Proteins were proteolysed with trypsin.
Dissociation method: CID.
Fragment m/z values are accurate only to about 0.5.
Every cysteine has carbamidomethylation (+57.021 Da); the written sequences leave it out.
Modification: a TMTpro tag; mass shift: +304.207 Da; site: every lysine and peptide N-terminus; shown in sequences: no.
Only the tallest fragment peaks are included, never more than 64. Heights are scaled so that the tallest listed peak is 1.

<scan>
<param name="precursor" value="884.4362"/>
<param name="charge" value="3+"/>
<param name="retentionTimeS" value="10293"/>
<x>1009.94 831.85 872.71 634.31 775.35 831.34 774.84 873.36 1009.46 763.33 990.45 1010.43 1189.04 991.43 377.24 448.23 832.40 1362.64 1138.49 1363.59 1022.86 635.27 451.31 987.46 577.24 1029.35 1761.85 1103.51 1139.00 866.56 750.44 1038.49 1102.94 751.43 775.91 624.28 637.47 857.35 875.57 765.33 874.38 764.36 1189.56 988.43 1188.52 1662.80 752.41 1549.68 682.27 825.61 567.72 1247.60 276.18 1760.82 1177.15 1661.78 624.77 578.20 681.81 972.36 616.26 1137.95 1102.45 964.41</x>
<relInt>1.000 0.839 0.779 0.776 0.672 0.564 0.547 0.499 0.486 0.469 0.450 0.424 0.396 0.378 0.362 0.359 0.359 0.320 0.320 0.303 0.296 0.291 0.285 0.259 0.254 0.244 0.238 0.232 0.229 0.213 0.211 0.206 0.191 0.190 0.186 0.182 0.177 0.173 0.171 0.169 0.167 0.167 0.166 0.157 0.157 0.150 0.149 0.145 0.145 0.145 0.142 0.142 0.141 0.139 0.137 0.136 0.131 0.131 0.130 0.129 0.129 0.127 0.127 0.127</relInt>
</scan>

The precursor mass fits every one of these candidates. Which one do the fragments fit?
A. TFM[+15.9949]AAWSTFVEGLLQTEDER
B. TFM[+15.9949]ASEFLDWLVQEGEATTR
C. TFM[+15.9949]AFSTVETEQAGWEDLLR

Option B, TFM[+15.9949]ASEFLDWLVQEGEATTR.

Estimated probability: 99%
Peak identities: [(276.18, "y2"), (377.24, "y3"), (448.23, "y4"), (567.72, "b7++"), (577.24, "y5"), (616.26, "y6-H2O"), (624.28, "b8++"), (634.31, "y6"), (635.27, "y6 isotope"), (681.81, "b9++"), (750.44, "y13-H2O++"), (763.33, "y7"), (764.36, "y7 isotope"), (775.35, "b10++"), (831.85, "b11++"), (873.36, "y8-H2O"), (972.36, "y9-H2O"), (987.46, "b6"), (988.43, "b6 isotope"), (990.45, "y9"), (1009.94, "b14++"), (1038.49, "b15++"), (1102.94, "b16++"), (1103.51, "y10"), (1138.49, "b17++"), (1189.04, "b18++"), (1247.60, "b8"), (1362.64, "b9"), (1363.59, "b9 isotope"), (1661.78, "b11"), (1662.80, "b11 isotope"), (1760.82, "b12")]